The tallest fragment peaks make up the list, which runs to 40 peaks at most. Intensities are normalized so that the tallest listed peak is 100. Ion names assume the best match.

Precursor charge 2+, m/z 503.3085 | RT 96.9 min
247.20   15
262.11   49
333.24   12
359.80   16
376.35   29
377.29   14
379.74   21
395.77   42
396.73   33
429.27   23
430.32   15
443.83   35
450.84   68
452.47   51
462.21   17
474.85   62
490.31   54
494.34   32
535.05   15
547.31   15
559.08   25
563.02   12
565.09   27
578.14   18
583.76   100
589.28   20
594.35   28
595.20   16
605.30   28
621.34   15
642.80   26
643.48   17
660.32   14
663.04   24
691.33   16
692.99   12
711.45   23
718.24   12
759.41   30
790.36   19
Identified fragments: 333.24 [y3]; 547.31 [y5]; 660.32 [y6]; 759.41 [y7]; 247.20 [b2]; 429.27 [y4-NH3]; 494.34 [p-H2O(2+)]
Rank 1: VFVLTLGTR (0.65)
Observed mass: 1004.602 Da

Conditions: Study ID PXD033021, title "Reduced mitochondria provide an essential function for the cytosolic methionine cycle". Sample species: Paratrimastix pyriformis. Sample details: material: cells; tmt channels: differential centrifugation subcellular fractions (LOPIT). Enzymatic digestion was performed using trypsin. MS instrument: Orbitrap Fusion | fragmentation: CID. Fragments were measured at unit resolution, so match them within 0.5 m/z.